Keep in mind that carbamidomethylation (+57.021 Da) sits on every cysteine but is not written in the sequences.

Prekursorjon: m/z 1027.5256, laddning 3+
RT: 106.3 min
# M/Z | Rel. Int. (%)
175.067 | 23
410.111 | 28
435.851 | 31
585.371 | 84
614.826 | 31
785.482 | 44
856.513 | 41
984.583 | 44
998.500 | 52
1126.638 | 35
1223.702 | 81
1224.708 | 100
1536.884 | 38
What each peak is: 585.37 y5+, 785.48 y7+, 856.51 y8+, 984.58 y9+, 1126.64 y11+, 1223.70 y12+, 998.50 b8+, 1224.71 y12+ 13C
Match: EVYELHVQVTEMSPAGSPAAQATVPVTIR
Reliability: 90%
Alternative assignments: none
Elemental formula: C135H218N36O44S | Mass error: -3.2 ppm | Intensity explained: 76% | Cleavages seen: 7 of 28 | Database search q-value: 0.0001 | Protein match: Cadherin-related family member 1 (CDHR1, Q96JP9) | Species: Homo sapiens | Measured neutral mass: 3079.555 Da | Residues the ladder does not order: E1-Q8, V9-S17, T23-V24, P25-R29

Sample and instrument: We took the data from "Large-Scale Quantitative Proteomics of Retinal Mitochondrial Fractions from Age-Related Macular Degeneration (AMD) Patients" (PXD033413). This sample is of Homo sapiens origin. Conditions of this sample: material: retinal pigment epithelium, organelle-enriched fraction; clinical group: no AMD (Minnesota Grading System stage 1). The proteins underwent trypsin digestion. Measurements were performed with Orbitrap Fusion Lumos as the instrument.